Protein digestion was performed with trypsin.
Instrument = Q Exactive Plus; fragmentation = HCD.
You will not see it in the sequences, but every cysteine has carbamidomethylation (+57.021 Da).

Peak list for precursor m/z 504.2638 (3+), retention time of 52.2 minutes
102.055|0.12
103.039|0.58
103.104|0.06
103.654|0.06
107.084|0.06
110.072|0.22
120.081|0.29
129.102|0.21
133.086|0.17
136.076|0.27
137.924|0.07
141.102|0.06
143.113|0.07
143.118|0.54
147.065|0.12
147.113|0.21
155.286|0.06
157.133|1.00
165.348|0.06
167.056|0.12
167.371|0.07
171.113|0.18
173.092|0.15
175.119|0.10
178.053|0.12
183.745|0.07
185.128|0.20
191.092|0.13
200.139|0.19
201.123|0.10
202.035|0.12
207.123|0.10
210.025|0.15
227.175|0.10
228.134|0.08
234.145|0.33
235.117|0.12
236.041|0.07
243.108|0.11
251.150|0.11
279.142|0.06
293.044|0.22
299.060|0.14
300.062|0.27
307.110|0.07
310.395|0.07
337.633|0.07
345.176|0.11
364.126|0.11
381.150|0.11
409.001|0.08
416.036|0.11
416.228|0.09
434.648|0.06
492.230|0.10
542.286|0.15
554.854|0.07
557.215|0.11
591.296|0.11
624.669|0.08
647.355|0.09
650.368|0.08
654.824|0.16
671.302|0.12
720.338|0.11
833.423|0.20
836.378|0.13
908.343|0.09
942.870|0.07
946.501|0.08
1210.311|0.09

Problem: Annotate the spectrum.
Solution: 147.113 = y1; 234.145 = y2; 492.230 = y4; 591.296 = y5; 720.338 = y6; 833.423 = y7; 946.501 = y8; 542.286 = y9 2+; 185.128 = b2; 129.102 = y1-H2O; 345.176 = y3-H2O; 173.092 = y3-H2O 2+; 654.824 = y11-H2O 2+; 157.133 = a2; 381.150 = internal QDH; 102.055 = Imm-E; 110.072 = Imm-H

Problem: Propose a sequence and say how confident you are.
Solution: AIQDHLLEVEESK
Probability correct: 99%
Close rivals: n/a

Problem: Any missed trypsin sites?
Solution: Zero.

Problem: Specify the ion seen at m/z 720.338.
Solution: Identity of m/z 720.338: y6 - the last 6 residues (EVEESK), charge 1+.

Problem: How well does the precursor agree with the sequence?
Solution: The mass error is +1.4 ppm, as the calculated m/z is 504.2631.

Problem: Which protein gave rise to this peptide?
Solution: Nucleoprotein TPR (TPR, A0A4X1TT55), residues 478 to 490 (not unique: other genes encoding it, 2).